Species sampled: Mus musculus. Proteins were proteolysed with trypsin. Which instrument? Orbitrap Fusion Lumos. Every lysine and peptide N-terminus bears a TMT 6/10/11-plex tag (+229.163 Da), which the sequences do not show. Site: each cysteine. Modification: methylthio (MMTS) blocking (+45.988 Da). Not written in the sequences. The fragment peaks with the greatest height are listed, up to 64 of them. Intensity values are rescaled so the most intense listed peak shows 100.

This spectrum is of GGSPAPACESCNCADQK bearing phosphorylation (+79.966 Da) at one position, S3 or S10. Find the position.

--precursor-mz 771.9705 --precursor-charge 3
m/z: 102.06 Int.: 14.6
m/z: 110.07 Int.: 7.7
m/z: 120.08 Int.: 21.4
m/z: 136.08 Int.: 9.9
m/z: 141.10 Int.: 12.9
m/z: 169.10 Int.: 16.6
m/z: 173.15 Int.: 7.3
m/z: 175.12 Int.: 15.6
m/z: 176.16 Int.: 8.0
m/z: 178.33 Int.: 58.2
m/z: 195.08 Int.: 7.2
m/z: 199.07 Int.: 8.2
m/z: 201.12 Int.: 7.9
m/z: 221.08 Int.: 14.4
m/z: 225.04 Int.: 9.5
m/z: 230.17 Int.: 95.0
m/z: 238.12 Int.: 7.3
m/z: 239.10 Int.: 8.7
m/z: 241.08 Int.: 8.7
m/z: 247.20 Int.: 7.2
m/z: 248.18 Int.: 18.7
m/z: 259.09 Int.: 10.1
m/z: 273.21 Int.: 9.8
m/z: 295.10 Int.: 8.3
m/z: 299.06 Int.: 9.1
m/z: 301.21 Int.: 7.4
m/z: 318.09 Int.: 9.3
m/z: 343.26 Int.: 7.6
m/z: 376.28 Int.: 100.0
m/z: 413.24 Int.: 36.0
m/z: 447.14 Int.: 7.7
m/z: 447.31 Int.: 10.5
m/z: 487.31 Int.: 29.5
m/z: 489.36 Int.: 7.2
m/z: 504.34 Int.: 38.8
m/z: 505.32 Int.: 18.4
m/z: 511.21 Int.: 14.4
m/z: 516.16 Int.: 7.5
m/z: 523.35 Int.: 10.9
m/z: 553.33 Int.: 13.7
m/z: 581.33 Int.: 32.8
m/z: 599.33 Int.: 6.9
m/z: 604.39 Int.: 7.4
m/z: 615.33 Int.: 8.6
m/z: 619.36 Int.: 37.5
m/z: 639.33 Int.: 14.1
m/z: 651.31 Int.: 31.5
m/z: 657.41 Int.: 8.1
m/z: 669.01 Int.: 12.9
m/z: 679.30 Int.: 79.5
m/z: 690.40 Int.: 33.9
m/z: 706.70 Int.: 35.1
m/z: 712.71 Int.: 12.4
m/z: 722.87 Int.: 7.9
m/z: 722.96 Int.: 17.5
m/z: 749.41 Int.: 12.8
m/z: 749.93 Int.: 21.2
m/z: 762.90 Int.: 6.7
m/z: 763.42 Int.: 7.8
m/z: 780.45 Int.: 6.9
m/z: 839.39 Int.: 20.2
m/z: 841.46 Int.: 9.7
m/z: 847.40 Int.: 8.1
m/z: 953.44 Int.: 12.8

On the basis of b3 at 511.21, b5 at 679.30 and b7 at 847.40, the site that fits is S3, not S10. The location is S3: GGS[Phospho]PAPACESCNCADQK.

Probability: 99%
Explained peaks: {"376.28": "y1", "230.17": "cleaved tag", "679.30": "b5", "504.34": "y2", "619.36": "y3", "413.24": "b3-H3PO4", "690.40": "y4", "581.33": "b5-H3PO4", "651.31": "a5", "487.31": "y2-NH3", "839.39": "y5", "102.06": "imm E", "511.21": "b3", "953.44": "y6", "749.41": "b7-H3PO4", "318.09": "int. PAC", "847.40": "b7", "447.14": "int. PACE"}